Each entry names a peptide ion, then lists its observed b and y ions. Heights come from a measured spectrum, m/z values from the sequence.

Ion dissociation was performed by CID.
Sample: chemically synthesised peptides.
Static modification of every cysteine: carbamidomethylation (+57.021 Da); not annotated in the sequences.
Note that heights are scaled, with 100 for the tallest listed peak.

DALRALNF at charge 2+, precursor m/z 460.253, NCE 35
Mz = 166.09 | rel = 36 | ion = y1; Mz = 187.07 | rel = 14 | ion = b2; Mz = 228.63 | rel = 2 | ion = b4++; Mz = 264.15 | rel = 2 | ion = b5++; Mz = 280.13 | rel = 66 | ion = y2;
Mz = 300.16 | rel = 8 | ion = b3; Mz = 320.69 | rel = 2 | ion = b6++; Mz = 367.22 | rel = 4 | ion = y6++; Mz = 377.71 | rel = 21 | ion = b7++; Mz = 393.21 | rel = 8 | ion = y3;
Mz = 402.74 | rel = 2 | ion = y7++; Mz = 527.29 | rel = 10 | ion = b5; Mz = 620.35 | rel = 21 | ion = y5; Mz = 640.38 | rel = 100 | ion = b6; Mz = 733.44 | rel = 23 | ion = y6;
Mz = 754.42 | rel = 78 | ion = b7

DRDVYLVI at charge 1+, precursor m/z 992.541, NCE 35
Mz = 387.16 | rel = 6 | ion = b3; Mz = 486.23 | rel = 1 | ion = b4; Mz = 649.29 | rel = 3 | ion = b5; Mz = 762.38 | rel = 10 | ion = b6; Mz = 861.45 | rel = 40 | ion = b7;
Mz = 877.51 | rel = 100 | ion = y7

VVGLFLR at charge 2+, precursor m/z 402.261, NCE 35
Mz = 175.12 | rel = 1 | ion = y1; Mz = 199.14 | rel = 33 | ion = b2; Mz = 256.17 | rel = 2 | ion = b3; Mz = 274.68 | rel = 1 | ion = y4++; Mz = 288.20 | rel = 3 | ion = y2;
Mz = 352.73 | rel = 5 | ion = y6++; Mz = 369.25 | rel = 8 | ion = b4; Mz = 435.27 | rel = 13 | ion = y3; Mz = 516.32 | rel = 2 | ion = b5; Mz = 548.36 | rel = 2 | ion = y4;
Mz = 605.38 | rel = 100 | ion = y5; Mz = 629.40 | rel = 1 | ion = b6; Mz = 704.45 | rel = 2 | ion = y6

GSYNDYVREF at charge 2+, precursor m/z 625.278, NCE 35
Mz = 295.13 | rel = 5 | ion = y2; Mz = 308.12 | rel = 1 | ion = b3; Mz = 422.17 | rel = 5 | ion = b4; Mz = 451.23 | rel = 100 | ion = y3; Mz = 471.72 | rel = 2 | ion = y7++;
Mz = 478.22 | rel = 8 | ion = b8++; Mz = 537.19 | rel = 15 | ion = b5; Mz = 542.74 | rel = 36 | ion = b9++; Mz = 550.30 | rel = 45 | ion = y4; Mz = 553.25 | rel = 38 | ion = y8++;
Mz = 596.77 | rel = 8 | ion = y9++; Mz = 700.26 | rel = 11 | ion = b6; Mz = 713.36 | rel = 31 | ion = y5; Mz = 799.33 | rel = 31 | ion = b7; Mz = 828.39 | rel = 21 | ion = y6;
Mz = 942.43 | rel = 19 | ion = y7; Mz = 955.43 | rel = 27 | ion = b8; Mz = 1084.47 | rel = 16 | ion = b9; Mz = 1105.49 | rel = 1 | ion = y8

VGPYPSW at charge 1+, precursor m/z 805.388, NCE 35
Mz = 254.15 | rel = 1 | ion = b3; Mz = 292.13 | rel = 8 | ion = y2; Mz = 389.18 | rel = 100 | ion = y3; Mz = 417.21 | rel = 7 | ion = b4; Mz = 514.27 | rel = 14 | ion = b5;
Mz = 552.25 | rel = 4 | ion = y4; Mz = 601.30 | rel = 28 | ion = b6; Mz = 649.30 | rel = 43 | ion = y5; Mz = 706.32 | rel = 8 | ion = y6

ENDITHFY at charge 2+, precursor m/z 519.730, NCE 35
Mz = 182.08 | rel = 10 | ion = y1; Mz = 244.09 | rel = 1 | ion = b2; Mz = 329.15 | rel = 12 | ion = y2; Mz = 359.12 | rel = 2 | ion = b3; Mz = 429.19 | rel = 1 | ion = b7++;
Mz = 455.21 | rel = 7 | ion = y7++; Mz = 466.21 | rel = 18 | ion = y3; Mz = 472.20 | rel = 2 | ion = b4; Mz = 567.26 | rel = 100 | ion = y4; Mz = 680.34 | rel = 13 | ion = y5;
Mz = 710.31 | rel = 2 | ion = b6; Mz = 795.37 | rel = 8 | ion = y6; Mz = 857.38 | rel = 4 | ion = b7

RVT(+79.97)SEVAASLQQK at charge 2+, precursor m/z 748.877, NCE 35
Mz = 256.18 | rel = 8 | ion = b2; Mz = 275.17 | rel = 9 | ion = y2; Mz = 337.70 | rel = 2 | ion = y6++; Mz = 376.67 | rel = 2 | ion = b6++; Mz = 403.23 | rel = 8 | ion = y3;
Mz = 412.19 | rel = 2 | ion = b7++; Mz = 422.75 | rel = 2 | ion = y8++; Mz = 437.19 | rel = 9 | ion = b3; Mz = 447.71 | rel = 2 | ion = b8++; Mz = 491.22 | rel = 1 | ion = b9++;
Mz = 516.31 | rel = 28 | ion = y4; Mz = 524.22 | rel = 5 | ion = b4; Mz = 547.77 | rel = 3 | ion = b10++; Mz = 603.35 | rel = 59 | ion = y5; Mz = 611.79 | rel = 1 | ion = b11++;
Mz = 621.29 | rel = 3 | ion = y11++; Mz = 653.27 | rel = 28 | ion = b5; Mz = 670.83 | rel = 1 | ion = y12++; Mz = 674.38 | rel = 36 | ion = y6; Mz = 675.82 | rel = 13 | ion = b12++;
Mz = 752.33 | rel = 5 | ion = b6; Mz = 823.37 | rel = 27 | ion = b7; Mz = 844.49 | rel = 28 | ion = y8; Mz = 894.41 | rel = 44 | ion = b8; Mz = 973.53 | rel = 19 | ion = y9;
Mz = 981.44 | rel = 9 | ion = b9; Mz = 1060.56 | rel = 100 | ion = y10; Mz = 1094.52 | rel = 4 | ion = b10; Mz = 1222.58 | rel = 18 | ion = b11; Mz = 1241.58 | rel = 5 | ion = y11;
Mz = 1350.64 | rel = 12 | ion = b12

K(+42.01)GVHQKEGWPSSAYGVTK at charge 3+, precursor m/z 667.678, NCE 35
Mz = 228.13 | rel = 2 | ion = b2; Mz = 248.16 | rel = 3 | ion = y2; Mz = 296.66 | rel = 1 | ion = b5++; Mz = 319.68 | rel = 5 | ion = y6++; Mz = 327.20 | rel = 6 | ion = b3;
Mz = 360.71 | rel = 3 | ion = b6++; Mz = 404.25 | rel = 5 | ion = y4; Mz = 425.23 | rel = 6 | ion = b7++; Mz = 453.74 | rel = 4 | ion = b8++; Mz = 455.24 | rel = 43 | ion = y9++;
Mz = 464.26 | rel = 8 | ion = b4; Mz = 546.78 | rel = 85 | ion = b9++; Mz = 548.28 | rel = 8 | ion = y10++; Mz = 567.31 | rel = 8 | ion = y5; Mz = 576.79 | rel = 2 | ion = y11++;
Mz = 592.32 | rel = 15 | ion = b5; Mz = 595.31 | rel = 10 | ion = b10++; Mz = 638.35 | rel = 8 | ion = y6; Mz = 638.83 | rel = 15 | ion = b11++; Mz = 641.31 | rel = 4 | ion = y12++;
Mz = 682.34 | rel = 2 | ion = b12++; Mz = 705.36 | rel = 4 | ion = y13++; Mz = 717.86 | rel = 3 | ion = b13++; Mz = 720.42 | rel = 6 | ion = b6; Mz = 725.38 | rel = 13 | ion = y7;
Mz = 769.39 | rel = 5 | ion = y14++; Mz = 799.39 | rel = 3 | ion = b14++; Mz = 812.41 | rel = 19 | ion = y8; Mz = 827.90 | rel = 5 | ion = b15++; Mz = 837.92 | rel = 12 | ion = y15++;
Mz = 849.46 | rel = 4 | ion = b7; Mz = 877.44 | rel = 11 | ion = b16++; Mz = 887.45 | rel = 4 | ion = y16++; Mz = 906.48 | rel = 18 | ion = b8; Mz = 909.47 | rel = 100 | ion = y9;
Mz = 915.96 | rel = 8 | ion = y17++; Mz = 927.96 | rel = 9 | ion = b17++; Mz = 1092.56 | rel = 28 | ion = b9; Mz = 1095.55 | rel = 3 | ion = y10; Mz = 1152.57 | rel = 5 | ion = y11;
Mz = 1409.71 | rel = 1 | ion = y13

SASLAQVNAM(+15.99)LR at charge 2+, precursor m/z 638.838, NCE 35
Mz = 246.11 | rel = 4 | ion = b3; Mz = 288.20 | rel = 13 | ion = y2; Mz = 359.19 | rel = 5 | ion = b4; Mz = 424.23 | rel = 3 | ion = y7++; Mz = 430.23 | rel = 22 | ion = b5;
Mz = 435.24 | rel = 18 | ion = y3; Mz = 459.74 | rel = 5 | ion = y8++; Mz = 506.28 | rel = 22 | ion = y4; Mz = 516.29 | rel = 14 | ion = y9++; Mz = 558.29 | rel = 16 | ion = b6;
Mz = 559.80 | rel = 24 | ion = y10++; Mz = 595.32 | rel = 3 | ion = y11++; Mz = 620.32 | rel = 100 | ion = y5; Mz = 657.36 | rel = 32 | ion = b7; Mz = 719.39 | rel = 64 | ion = y6;
Mz = 771.40 | rel = 9 | ion = b8; Mz = 842.44 | rel = 10 | ion = b9; Mz = 847.45 | rel = 89 | ion = y7; Mz = 918.48 | rel = 57 | ion = y8; Mz = 989.47 | rel = 14 | ion = b10;
Mz = 1031.57 | rel = 3 | ion = y9; Mz = 1102.56 | rel = 13 | ion = b11; Mz = 1118.60 | rel = 2 | ion = y10